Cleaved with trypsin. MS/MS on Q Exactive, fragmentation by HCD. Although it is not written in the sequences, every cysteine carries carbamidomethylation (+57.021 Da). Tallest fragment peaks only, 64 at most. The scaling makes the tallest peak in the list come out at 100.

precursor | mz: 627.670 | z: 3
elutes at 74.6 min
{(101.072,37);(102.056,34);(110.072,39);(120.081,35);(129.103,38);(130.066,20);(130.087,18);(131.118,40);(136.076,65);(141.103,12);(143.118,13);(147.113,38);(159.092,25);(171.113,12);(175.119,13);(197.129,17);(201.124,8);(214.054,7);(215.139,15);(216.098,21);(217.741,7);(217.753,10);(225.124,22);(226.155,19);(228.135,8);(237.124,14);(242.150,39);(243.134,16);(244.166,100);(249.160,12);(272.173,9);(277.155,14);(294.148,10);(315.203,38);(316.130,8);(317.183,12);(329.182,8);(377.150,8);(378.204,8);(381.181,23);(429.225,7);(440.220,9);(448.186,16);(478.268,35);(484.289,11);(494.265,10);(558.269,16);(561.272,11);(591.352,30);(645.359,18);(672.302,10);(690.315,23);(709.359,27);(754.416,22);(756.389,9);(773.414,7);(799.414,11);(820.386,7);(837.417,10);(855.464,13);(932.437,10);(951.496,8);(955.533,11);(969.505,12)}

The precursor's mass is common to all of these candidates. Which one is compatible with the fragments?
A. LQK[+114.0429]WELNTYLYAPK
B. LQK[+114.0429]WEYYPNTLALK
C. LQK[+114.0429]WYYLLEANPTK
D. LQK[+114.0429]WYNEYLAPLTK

Candidate A.

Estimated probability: 99%
Peak annotations:
244.17 y2
136.08 imm. Y
242.15 b2
315.20 y3
147.11 y1
129.10 y1-18
101.07 imm. Q
478.27 y4
102.06 imm. E
591.35 y5
159.09 imm. W
754.42 y6
225.12 b2-17
226.16 y2-18
130.09 y1-17
558.27 internal K[+114.0429]WE
855.46 y7
969.51 y8
484.29 b3
799.41 b5
440.22 internal YLY
378.20 internal TYL
951.50 y8-18
329.18 internal LNT